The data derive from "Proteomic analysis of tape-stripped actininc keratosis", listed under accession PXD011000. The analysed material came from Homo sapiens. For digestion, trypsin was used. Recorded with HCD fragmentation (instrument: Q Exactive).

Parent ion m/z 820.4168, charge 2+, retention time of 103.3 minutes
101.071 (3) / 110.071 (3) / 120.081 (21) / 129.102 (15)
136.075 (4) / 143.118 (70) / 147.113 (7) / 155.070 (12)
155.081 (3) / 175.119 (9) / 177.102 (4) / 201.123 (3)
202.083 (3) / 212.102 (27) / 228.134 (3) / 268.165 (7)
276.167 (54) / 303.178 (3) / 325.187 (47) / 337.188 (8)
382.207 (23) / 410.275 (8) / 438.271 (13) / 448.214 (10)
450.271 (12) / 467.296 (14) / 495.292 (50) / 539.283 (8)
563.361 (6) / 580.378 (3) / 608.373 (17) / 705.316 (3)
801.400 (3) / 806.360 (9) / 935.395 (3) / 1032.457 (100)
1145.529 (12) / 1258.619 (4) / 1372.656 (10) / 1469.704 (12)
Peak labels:
175.119 y1+
276.167 y2+
448.214 y4+
806.360 y8+
935.395 y9+
1032.457 y10+
1145.529 y11+
1258.619 y12+
1372.656 y13+
1469.704 y14+
268.165 b2+
382.207 b3+
495.292 b4+
608.373 b5+
143.118 a1+
467.296 a4+
580.378 a5+
212.102 PN internal
228.134 NL internal
325.187 PNL internal
438.271 PNLL internal
Possible peptides:
#1 (+57.02)-IPNLLPEGSVDGDTR	high
Mods: carbamidomethylation on the N-terminus
Calculated monoisotopic mass: 1638.8213 Da
Explained intensity: 79%
Bonds covered: 10 of 14
Taxon: Homo sapiens
Observed mass: 1638.819 Da